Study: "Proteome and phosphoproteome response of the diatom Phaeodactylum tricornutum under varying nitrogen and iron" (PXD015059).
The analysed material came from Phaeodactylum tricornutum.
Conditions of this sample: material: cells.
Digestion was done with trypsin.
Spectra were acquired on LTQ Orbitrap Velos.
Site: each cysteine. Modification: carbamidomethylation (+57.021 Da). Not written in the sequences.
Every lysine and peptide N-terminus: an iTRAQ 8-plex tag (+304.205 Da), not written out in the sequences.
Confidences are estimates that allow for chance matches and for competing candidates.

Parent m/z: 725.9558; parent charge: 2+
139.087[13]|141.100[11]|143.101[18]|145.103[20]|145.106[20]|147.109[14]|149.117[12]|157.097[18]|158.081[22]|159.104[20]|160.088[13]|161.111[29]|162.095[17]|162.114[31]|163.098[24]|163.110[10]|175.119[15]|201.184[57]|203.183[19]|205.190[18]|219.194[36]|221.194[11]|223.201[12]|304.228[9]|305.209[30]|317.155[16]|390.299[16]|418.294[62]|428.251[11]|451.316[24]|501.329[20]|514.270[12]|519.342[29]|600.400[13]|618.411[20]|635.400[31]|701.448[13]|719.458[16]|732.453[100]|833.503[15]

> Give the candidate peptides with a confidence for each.
ITVTPPSK
P(correct): 99%

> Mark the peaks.
305.21,whole tag
390.30,a1
418.29,b1
451.32,y1
501.33,b2-H2O
519.34,b2
600.40,b3-H2O
618.41,b3
635.40,y3
701.45,b4-H2O
719.46,b4
732.45,y4
833.50,y5

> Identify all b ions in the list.
b1, b2, b3 and b4.

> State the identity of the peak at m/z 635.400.
m/z 635.400 is identified as y3, representing the last 3 residues (PSK), charge 1+.

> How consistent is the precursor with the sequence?
Referenced to the computed m/z of 725.9581, the error is -3.2 ppm.